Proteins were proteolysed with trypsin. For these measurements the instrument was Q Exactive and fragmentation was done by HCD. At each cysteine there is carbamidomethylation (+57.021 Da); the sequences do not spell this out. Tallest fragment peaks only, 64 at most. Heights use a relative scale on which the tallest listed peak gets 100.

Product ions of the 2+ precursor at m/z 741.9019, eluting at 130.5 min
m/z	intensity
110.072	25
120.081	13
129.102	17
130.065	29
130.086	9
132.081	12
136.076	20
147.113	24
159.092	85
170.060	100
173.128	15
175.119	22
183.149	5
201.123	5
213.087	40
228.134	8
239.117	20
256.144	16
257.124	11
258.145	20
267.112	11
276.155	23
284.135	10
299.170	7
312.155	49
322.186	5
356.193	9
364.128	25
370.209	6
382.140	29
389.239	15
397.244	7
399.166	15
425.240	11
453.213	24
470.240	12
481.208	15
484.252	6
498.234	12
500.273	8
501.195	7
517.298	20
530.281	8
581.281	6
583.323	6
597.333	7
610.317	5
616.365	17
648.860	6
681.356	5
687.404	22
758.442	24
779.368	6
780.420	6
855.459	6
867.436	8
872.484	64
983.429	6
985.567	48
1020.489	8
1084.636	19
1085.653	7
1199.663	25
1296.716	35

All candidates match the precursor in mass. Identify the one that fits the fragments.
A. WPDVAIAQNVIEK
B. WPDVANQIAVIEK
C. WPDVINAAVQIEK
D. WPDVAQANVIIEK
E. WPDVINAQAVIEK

Candidate C. Series b and y, matched ions: 11 for A, 11 for B, 17 for C, 11 for D and 14 for E.

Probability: 99%
Fragment annotation:
- y1-H2O, 129.102
- y1-NH3, 130.086
- y1, 147.113
- imm. W, 159.092
- internal-PD, 213.087
- internal-IN, 228.134
- a2, 256.144
- internal-NAA, 257.124
- y2-H2O, 258.145
- y2, 276.155
- b2, 284.135
- internal-INA, 299.170
- internal-PDV, 312.155
- internal-NAAV, 356.193
- internal-INAA, 370.209
- y3, 389.239
- b3, 399.166
- internal-PDVI, 425.240
- a4, 470.240
- b4, 498.234
- y4-NH3, 500.273
- y4, 517.298
- internal-PDVINA, 610.317
- y5, 616.365
- y12++, 648.860
- y6, 687.404
- y7, 758.442
- b7-NH3, 779.368
- y8-NH3, 855.459
- b8, 867.436
- y8, 872.484
- y9, 985.567
- y10, 1084.636
- y11, 1199.663
- y12, 1296.716